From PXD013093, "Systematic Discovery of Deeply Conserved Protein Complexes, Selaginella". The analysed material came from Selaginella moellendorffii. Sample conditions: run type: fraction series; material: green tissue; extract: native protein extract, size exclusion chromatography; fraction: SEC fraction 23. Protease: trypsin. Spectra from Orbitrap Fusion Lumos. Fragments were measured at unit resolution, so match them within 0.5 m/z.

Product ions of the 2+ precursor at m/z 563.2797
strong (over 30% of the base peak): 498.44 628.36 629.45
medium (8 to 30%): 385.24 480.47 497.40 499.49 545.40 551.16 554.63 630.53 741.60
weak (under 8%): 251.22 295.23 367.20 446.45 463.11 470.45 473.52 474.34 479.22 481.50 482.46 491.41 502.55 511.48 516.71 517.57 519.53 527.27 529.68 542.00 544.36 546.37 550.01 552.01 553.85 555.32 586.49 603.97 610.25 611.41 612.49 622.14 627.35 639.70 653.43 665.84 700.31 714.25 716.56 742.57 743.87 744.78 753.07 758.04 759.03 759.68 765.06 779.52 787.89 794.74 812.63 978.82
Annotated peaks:
497.40	y4
628.36	y5
741.60	y6
385.24	b4
498.44	b5
479.22	y4-H2O
367.20	b4-H2O
480.47	b5-H2O
611.41	b6-H2O
470.45	a5
554.63	precursor-H2O^2+
481.50	b5-H2O isotope
499.49	b5 isotope
612.49	b6-H2O isotope
742.57	y6 isotope
Shortlist:
- SILAIMSDFE (prob. 0.99)
Mods: none | Molecular formula: C50H80N10O17S | Organism: Selaginella moellendorffii | Observed mass: 1124.545 Da